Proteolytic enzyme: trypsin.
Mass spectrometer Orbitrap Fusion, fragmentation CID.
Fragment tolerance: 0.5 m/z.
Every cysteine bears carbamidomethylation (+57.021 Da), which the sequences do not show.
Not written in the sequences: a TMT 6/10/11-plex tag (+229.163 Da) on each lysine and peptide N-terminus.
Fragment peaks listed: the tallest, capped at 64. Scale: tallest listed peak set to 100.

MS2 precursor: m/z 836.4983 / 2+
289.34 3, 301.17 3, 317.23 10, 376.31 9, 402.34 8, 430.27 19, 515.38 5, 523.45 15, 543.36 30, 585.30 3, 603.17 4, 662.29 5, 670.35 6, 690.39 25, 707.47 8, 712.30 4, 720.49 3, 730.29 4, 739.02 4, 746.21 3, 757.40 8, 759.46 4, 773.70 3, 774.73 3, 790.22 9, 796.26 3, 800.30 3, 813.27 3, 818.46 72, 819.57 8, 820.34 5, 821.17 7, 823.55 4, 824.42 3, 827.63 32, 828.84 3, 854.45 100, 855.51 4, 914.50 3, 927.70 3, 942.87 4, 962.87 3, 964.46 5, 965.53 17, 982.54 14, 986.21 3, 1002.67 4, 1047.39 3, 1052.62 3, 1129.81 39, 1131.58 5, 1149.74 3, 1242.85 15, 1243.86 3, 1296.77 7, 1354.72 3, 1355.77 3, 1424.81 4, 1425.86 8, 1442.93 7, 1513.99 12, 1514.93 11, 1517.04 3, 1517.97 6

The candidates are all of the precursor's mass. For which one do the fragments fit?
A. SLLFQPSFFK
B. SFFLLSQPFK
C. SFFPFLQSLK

A fits best. Tally of matched b and y ions: 17 for A, 7 for B and 6 for C.

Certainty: confident
Interpreted peaks:
* 854.45 = y(5)
* 818.46 = b(5)
* 1129.81 = y(7)
* 827.63 = prec-H2O 2+
* 543.36 = b(3)
* 690.39 = b(4)
* 430.27 = b(2)
* 965.53 = y(6)-NH3
* 1242.85 = y(8)
* 523.45 = y(2)
* 982.54 = y(6)
* 317.23 = b(1)
* 376.31 = y(1)
* 757.40 = y(4)
* 819.57 = b(5) isotope
* 402.34 = a(2)
* 1296.77 = b(9)
* 670.35 = y(3)
* 964.46 = y(6)-H2O
* 1131.58 = b(8)-H2O
* 515.38 = a(3)
* 855.51 = y(5) isotope
* 1002.67 = b(7)
* 1355.77 = y(9)
* 289.34 = a(1)
* 1243.86 = y(8) isotope
* 1149.74 = b(8)